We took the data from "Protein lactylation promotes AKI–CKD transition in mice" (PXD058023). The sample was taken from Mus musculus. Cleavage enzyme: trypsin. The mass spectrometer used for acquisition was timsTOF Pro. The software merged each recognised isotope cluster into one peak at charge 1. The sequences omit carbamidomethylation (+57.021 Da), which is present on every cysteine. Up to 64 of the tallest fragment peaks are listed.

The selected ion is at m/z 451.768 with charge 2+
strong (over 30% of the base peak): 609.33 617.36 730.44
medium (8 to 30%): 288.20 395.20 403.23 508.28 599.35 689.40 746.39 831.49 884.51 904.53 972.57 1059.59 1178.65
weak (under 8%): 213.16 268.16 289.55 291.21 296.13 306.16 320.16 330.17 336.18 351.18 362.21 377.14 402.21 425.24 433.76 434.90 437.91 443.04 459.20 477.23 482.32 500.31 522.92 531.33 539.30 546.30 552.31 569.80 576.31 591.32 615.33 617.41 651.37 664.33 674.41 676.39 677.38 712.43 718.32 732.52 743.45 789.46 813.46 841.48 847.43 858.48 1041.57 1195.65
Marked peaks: 268.16 b3-18 | 288.20 y2 | 330.17 internal K[+86.0368]D | 403.23 y3 | 500.31 b4 | 599.35 y4-18 | 615.33 b5 | 617.36 y4 | 712.43 y5-18 | 730.44 y5 | 831.49 y6
Rank 1: ATIK[+86.0368]DIR
Probability correct: 0.30
Could also be: ATIK[+86.0368]DLR, probability 0.30; ATLK[+86.0368]DLR, probability 0.30